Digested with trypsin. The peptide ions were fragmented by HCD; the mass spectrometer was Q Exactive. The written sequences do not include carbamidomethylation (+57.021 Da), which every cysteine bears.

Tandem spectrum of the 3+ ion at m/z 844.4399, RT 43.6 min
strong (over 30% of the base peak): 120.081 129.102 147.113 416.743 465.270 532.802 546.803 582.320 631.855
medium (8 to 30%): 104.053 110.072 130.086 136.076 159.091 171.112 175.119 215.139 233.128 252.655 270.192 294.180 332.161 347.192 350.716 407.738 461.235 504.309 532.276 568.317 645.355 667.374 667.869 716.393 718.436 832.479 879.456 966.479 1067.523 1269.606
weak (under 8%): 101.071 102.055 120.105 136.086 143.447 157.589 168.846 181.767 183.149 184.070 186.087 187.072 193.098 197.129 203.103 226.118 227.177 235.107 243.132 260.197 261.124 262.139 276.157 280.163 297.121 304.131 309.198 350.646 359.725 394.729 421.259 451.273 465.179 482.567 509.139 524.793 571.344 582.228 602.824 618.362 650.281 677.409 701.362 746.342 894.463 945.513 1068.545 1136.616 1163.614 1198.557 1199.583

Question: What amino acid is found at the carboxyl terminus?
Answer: Lysine [K].

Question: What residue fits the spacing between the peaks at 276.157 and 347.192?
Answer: The spacing comes out at 71.035. That corresponds to alanine (A), residue mass 71.037.

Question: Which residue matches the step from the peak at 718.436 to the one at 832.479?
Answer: The gap amounts to 114.043; the matching residue is asparagine (N) at residue mass 114.043.

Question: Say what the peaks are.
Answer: 147.113 -> y1 | 276.157 -> y2 | 347.192 -> y3 | 461.235 -> y4 | 532.276 -> y5 | 645.355 -> y6 | 716.393 -> y7 | 879.456 -> y8 | 966.479 -> y9 | 1067.523 -> y10 | 1269.606 -> y12 | 270.192 -> b2 | 504.309 -> b4 | 252.655 -> b4++ | 309.198 -> b5++ | 718.436 -> b6 | 359.725 -> b6++ | 832.479 -> b7 | 416.743 -> b7++ | 465.270 -> b8++ | 546.803 -> b9++ | 582.320 -> b10++ | 631.855 -> b11++ | 667.374 -> b12++ | 129.102 -> y1-H2O | 130.086 -> y1-NH3 | 175.119 -> b3-H2O++ | 350.716 -> b6-H2O++ | 407.738 -> b7-H2O++ | 171.112 -> int AV | 186.087 -> int AN | 197.129 -> int LT-H2O | 215.139 -> int LT | 233.128 -> int PY-CO | 235.107 -> int YA | 261.124 -> int PY | 304.131 -> int AMT | 332.161 -> int PYA | 102.055 -> immonium E | 104.053 -> immonium M | 110.072 -> immonium H | 136.076 -> immonium Y

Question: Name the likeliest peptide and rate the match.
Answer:
#1 RLPHLTNPYAVAMTSYALANAEK	99%

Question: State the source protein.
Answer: Complement C3 (LOC106595495, A0A1S3QRL5), residues 1180 to 1202 (not unique: other genes encoding it, 3).